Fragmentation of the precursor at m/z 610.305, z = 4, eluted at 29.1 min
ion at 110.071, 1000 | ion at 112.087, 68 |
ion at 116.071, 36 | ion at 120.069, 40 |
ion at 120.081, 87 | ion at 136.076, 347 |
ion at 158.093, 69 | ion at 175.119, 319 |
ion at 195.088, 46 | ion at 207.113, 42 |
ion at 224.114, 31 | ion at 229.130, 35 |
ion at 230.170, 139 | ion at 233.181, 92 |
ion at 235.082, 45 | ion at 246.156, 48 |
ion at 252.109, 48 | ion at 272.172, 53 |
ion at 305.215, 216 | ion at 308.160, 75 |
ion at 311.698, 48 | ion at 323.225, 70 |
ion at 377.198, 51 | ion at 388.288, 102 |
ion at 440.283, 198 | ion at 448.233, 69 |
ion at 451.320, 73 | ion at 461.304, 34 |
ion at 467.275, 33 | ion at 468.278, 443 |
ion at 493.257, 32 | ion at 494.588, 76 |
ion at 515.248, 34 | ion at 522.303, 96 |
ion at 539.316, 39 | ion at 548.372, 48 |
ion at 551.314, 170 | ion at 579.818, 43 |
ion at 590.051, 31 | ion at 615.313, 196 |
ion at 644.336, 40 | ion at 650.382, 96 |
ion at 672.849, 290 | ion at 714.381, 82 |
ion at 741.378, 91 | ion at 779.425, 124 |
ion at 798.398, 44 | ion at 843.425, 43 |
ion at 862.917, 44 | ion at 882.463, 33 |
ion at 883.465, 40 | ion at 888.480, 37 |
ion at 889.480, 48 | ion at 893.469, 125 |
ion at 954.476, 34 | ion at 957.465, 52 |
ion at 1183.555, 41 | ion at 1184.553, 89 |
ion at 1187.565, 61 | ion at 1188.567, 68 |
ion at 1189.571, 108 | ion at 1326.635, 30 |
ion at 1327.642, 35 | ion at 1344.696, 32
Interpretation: [TMTpro]-YM[Oxidation]VENHGEDYK[TMTpro]AMAR - very high, 99%
PTMs: a TMTpro tag on the N-terminus, oxidation on M2 and a TMTpro tag on K11 | Calculated mass: 2437.2015 Da | Cleavages seen: 13 of 14 | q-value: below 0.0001 | Neutral mass: 2437.191 Da
Fragment matches: 110.07 -> imm. H | 468.28 -> b1 | 136.08 -> imm. Y | 175.12 -> y1 | 672.85 -> y9^2+ | 305.22 -> tag ion | 440.28 -> a1 | 615.31 -> b2 | 551.31 -> b2-64 | 893.47 -> b5-64 | 779.43 -> b4-64 | 522.30 -> y6^2+ | 650.38 -> b3-64 | 741.38 -> y10^2+ | 714.38 -> b3 | 494.59 -> y10^3+ | 158.09 -> y1-17 | 448.23 -> y4 | 112.09 -> imm. R-17 | 957.47 -> b5 | 377.20 -> y3 | 246.16 -> y2 | 252.11 -> internal NH | 195.09 -> internal HG | 862.92 -> y12^2+ | 798.40 -> y11^2+ | 579.82 -> y7^2+ | 843.43 -> b4 | 644.34 -> y8^2+ | 229.13 -> y2-17 | 1344.70 -> y9 | 224.11 -> internal NH-28

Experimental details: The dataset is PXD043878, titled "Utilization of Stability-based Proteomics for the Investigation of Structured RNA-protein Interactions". The sample was obtained from Homo sapiens. The sample: strain: LNCaP; material: nuclear lysate. Proteolysis was carried out with trypsin. Mass spectrometer Orbitrap Exploris 480, fragmentation HCD.